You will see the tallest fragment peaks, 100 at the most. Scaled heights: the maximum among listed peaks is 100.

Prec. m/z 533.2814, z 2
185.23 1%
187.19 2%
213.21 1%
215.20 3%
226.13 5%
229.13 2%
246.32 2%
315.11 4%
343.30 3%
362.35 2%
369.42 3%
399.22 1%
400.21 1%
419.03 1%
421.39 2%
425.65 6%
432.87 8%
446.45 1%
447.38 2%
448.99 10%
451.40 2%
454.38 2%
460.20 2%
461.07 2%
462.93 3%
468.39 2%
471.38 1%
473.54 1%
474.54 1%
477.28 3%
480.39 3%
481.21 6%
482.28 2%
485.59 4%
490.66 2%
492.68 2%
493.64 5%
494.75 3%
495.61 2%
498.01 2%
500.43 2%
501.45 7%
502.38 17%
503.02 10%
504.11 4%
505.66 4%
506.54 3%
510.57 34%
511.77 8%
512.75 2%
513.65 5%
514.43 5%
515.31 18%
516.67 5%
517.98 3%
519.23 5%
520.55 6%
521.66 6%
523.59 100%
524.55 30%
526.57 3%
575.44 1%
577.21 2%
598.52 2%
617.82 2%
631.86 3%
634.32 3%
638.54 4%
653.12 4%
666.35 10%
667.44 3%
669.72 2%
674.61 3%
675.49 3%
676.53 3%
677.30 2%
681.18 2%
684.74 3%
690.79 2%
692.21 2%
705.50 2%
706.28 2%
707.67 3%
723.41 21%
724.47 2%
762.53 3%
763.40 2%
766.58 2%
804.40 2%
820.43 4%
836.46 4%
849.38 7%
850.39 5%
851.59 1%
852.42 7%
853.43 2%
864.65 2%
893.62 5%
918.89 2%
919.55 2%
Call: ATGIGFSADVK
Confidence in the match: firm
PTMs: none
Precursor error: -1.9 ppm
Bond coverage: 6 of 10
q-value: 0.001
Neutral mass: 1064.548 Da
Residues whose order the peaks leave open: A1-T2, F6-S7, A8-D9, V10-K11
Explained peaks:
229.13  y2-NH3
246.32  y2
502.38  y5-NH3
634.32  b7
666.35  y6
667.44  y6 13C
723.41  y7
724.47  y7 13C
820.43  b9
836.46  y8
893.62  y9

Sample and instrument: The study covers Bathymodiolus thermophilus and Bathymodiolus azoricus. Conditions of this sample: material: gill tissue. The protease here was trypsin. Fragment m/z values are accurate only to about 0.5.